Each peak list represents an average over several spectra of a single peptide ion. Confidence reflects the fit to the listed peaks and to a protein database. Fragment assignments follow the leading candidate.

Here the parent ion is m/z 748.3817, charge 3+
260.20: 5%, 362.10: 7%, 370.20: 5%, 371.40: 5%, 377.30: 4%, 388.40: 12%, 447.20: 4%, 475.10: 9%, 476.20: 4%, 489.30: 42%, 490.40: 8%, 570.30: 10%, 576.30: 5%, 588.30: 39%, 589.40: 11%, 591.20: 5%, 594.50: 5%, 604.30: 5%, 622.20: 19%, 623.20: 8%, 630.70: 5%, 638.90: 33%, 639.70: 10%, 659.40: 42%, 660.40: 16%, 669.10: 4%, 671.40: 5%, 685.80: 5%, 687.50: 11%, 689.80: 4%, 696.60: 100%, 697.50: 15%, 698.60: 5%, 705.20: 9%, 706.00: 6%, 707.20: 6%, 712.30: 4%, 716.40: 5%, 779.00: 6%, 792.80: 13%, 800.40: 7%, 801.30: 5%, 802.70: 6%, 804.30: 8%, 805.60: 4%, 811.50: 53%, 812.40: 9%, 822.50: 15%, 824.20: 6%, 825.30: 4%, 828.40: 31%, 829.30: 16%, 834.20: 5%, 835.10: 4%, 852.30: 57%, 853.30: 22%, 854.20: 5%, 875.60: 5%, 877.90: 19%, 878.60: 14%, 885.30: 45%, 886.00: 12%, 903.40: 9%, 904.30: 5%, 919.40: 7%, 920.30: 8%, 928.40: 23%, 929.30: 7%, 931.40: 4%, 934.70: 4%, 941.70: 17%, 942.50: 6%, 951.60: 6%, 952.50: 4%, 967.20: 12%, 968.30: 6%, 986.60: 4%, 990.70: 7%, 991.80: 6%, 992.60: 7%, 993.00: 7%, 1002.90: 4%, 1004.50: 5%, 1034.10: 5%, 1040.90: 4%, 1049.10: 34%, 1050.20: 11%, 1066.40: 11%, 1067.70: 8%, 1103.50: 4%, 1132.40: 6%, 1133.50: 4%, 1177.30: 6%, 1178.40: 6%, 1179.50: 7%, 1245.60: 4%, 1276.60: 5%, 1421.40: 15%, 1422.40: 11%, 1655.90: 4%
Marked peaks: 260.20 y(2) +LK, 388.40 y(3) +Q, 489.30 y(4) +T, 588.30 y(5) +V, 659.40 y(6) +A, 822.50 y(7) +Y, 951.60 y(8) +E, 1066.40 y(9) +D, 1179.50 y(10) +I, 1276.60 y(11) +P, 638.90 y(11)^2, 696.60 y(12)^2 +D, 811.50 y(14)^2 +MV, 885.30 y(15)^2 +F, 941.70 y(16)^2 +L, 362.10 b(3) +FDV, 475.10 b(4) +L, 622.20 b(5) +F, 852.30 b(7) +MV, 967.20 b(8) +D, 1421.40 b(12), 792.80 b(13)^2 +Y, 1655.90 b(14) +A, 828.40 b(14)^2, 877.90 b(15)^2 +V, 928.40 b(16)^2 +T, 992.60 b(17)^2 +Q, 370.20 y(3)-H2O, 570.30 y(5)-H2O, 804.30 y(7)-H2O, 687.50 y(12)-H2O^2, 604.30 b(5)-H2O, 490.40 y(4)+i, 623.20 b(5)+i, 660.40 y(6)+i, 853.30 b(7)+i, 952.50 y(8)+i, 968.30 b(8)+i, 1422.40 b(12)+i
Proposed sequence: FDVLFMVDPIDEYAVTQLK
How sure: almost certain
Molecular formula: C105H159N21O31S
Intensity explained: 65%
Protein: Heat shock protein 90 homolog (swo1, P41887)
Organism: Schizosaccharomyces pombe
Order not fixed by the main ion series: F1-V3, M6-V7, L18-K19

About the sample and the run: The sample was obtained from Schizosaccharomyces pombe. The peptide ions were fragmented by CID. MS2 resolution: low (0.5 m/z tolerance).